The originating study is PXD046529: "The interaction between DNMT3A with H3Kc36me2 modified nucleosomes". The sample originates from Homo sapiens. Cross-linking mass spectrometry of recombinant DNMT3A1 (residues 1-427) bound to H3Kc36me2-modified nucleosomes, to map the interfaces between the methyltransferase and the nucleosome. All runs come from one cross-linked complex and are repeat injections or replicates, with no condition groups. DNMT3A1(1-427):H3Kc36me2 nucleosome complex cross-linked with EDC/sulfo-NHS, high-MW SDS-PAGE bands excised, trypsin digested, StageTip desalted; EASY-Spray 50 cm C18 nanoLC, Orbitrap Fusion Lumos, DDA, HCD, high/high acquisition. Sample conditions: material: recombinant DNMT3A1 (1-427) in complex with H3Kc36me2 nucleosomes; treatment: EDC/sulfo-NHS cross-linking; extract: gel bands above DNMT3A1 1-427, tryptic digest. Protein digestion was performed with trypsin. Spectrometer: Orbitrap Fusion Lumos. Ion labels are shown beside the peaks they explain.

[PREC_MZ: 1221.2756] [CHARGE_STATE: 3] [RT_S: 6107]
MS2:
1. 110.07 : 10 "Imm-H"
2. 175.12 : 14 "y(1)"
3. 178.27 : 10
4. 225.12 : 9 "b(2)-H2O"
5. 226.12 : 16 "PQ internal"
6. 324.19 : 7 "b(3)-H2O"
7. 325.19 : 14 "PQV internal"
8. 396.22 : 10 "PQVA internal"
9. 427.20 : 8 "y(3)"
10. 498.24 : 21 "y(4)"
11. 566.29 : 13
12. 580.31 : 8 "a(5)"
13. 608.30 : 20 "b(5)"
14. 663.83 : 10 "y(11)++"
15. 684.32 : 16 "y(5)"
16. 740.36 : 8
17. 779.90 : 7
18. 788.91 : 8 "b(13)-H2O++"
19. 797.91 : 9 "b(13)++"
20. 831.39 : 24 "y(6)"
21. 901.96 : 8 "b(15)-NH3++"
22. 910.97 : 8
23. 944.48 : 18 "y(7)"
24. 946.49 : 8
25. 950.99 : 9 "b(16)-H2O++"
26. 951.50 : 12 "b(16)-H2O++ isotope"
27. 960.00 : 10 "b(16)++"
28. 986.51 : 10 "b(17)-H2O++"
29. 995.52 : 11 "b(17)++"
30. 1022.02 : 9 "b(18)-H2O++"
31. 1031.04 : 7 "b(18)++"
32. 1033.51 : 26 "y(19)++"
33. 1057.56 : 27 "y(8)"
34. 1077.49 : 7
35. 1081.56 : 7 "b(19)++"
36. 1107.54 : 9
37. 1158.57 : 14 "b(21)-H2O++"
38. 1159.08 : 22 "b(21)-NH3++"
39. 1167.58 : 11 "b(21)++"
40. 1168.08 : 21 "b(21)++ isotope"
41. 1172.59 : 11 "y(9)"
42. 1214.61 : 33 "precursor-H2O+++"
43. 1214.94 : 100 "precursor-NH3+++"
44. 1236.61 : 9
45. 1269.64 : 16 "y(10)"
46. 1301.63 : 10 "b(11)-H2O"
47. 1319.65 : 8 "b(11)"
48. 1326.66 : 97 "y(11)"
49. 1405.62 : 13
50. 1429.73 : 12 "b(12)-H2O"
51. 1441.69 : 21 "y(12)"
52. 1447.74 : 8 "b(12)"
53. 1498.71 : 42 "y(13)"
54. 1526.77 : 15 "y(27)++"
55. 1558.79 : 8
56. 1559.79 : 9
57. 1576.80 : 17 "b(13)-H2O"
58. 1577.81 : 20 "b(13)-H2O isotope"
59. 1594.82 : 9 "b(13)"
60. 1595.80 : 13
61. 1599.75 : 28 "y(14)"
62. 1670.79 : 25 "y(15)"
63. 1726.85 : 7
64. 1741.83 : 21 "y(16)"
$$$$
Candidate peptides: {"(ac)-VTVEHPDKLEEKFPQVAATGDGPDIIFWAHDR selected as M+2": "high, 99%"}
Modifications: acetylation on the N-terminus | Chemical formula: C166H247N43O51 | Monoisotopic mass: 3658.8056 Da | Matched intensity: 88% | Backbone bonds with an ion: 19 of 31 | Protein's organism: Escherichia coli | Measured neutral mass: 3660.805 Da (M+2 peak)